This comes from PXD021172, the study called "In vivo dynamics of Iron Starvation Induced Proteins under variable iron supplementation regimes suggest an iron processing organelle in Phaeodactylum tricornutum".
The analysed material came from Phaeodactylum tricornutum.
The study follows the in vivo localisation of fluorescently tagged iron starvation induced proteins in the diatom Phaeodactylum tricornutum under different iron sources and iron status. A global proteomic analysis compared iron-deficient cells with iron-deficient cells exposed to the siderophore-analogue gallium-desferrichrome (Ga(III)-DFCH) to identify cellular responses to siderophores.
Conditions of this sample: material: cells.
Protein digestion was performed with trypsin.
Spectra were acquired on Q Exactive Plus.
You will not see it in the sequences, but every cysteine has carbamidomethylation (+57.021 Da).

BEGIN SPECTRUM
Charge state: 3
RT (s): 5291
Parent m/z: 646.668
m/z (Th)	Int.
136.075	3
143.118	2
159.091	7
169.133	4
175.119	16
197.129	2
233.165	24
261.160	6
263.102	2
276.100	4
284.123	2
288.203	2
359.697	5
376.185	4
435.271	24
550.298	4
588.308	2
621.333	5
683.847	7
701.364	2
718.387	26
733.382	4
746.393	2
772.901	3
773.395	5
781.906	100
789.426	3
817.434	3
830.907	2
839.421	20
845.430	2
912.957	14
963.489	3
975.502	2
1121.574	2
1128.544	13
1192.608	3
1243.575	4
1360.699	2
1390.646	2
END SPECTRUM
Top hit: unassigned